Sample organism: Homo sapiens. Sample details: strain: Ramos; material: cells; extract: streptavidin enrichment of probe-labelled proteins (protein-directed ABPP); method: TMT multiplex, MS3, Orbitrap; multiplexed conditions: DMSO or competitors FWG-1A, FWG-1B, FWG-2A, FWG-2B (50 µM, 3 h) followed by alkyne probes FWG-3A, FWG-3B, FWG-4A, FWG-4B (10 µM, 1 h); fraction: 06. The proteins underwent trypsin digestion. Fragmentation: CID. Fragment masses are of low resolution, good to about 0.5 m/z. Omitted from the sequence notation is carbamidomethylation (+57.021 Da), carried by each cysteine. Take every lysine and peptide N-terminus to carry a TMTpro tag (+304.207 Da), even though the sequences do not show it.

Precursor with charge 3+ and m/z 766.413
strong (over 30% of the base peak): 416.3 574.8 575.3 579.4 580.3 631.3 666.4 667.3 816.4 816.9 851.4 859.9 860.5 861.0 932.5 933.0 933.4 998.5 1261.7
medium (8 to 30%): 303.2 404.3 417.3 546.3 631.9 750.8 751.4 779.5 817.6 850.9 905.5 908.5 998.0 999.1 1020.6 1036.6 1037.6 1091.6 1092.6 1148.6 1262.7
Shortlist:
1) VTETGLDAGLQELSYLQR: very strong, 99%
Modifications: only the fixed ones; Chemical formula: C94[13C]7H166N24[15N]2O34; Monoisotopic mass: 2296.2235 Da; Bonds covered: 12 of 17; Protein: F-box/LRR-repeat protein 12 (FBXL12, Q9NXK8); Organism: Homo sapiens; Precursor neutral mass: 2296.217 Da
Ion assignments: y2 at 303.2; y3 at 416.3; y4 at 579.4; y5 at 666.4; y6 at 779.5; y7 at 908.5; y8 at 1036.6; b1 at 404.3; b6 at 905.5; b7 at 1020.6; b8 at 1091.6; b8++ at 546.3; b9 at 1148.6; b9++ at 574.8; b10 at 1261.7; b10++ at 631.3; b13++ at 816.9; b14++ at 860.5; b16++ at 998.5; b14-H2O++ at 850.9; b15-H2O++ at 932.5; y3 M+1 at 417.3; y4 M+1 at 580.3; y5 M+1 at 667.3; y8 M+1 at 1037.6; b8 M+1 at 1092.6; b10 M+1 at 1262.7